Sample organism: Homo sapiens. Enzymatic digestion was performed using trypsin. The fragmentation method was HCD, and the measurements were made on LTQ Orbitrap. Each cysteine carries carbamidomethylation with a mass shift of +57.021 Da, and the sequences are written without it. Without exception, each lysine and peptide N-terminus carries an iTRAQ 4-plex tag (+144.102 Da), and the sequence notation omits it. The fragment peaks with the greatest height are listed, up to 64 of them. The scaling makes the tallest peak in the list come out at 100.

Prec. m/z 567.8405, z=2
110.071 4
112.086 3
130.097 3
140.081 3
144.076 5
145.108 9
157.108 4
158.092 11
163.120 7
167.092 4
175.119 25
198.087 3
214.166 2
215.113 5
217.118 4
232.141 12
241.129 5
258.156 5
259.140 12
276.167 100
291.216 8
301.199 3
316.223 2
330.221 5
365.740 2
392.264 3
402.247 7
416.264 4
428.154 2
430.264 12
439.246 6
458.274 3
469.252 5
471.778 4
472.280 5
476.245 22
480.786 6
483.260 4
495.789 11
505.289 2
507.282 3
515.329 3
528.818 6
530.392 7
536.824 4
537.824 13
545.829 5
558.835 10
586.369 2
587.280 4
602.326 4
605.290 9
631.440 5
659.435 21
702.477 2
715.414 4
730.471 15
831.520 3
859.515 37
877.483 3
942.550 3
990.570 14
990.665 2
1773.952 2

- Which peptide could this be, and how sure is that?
  * LKEAETR (prob. 99%)

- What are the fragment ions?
  276.167 y2; 859.515 b5; 175.119 y1; 476.245 y4; 659.435 b3; 730.471 b4; 430.264 b5^2; 259.140 y2-NH3; 158.092 y1-NH3; 558.835 precursor-H2O^2; 605.290 y5; 145.108 whole tag; 530.392 b2; 402.247 internal KE; 439.246 y6^2; 480.786 b6^2; 258.156 y2-H2O; 631.440 a3; 472.280 b6-H2O^2 13C; 471.778 b6-H2O^2; 157.108 y1-H2O; 602.326 internal KEAE; 587.280 y5-H2O; 112.086 immonium R-NH3; 831.520 a5; 877.483 y6; 942.550 b6-H2O; 702.477 a4; 365.740 b4^2

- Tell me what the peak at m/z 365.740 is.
  Ion b4^2 is the peak at m/z 365.740: the first 4 residues (LKEA), charge 2+.

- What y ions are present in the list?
  y1, y2, y4, y5 and y6.

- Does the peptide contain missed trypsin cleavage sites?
  missed=1; after K2.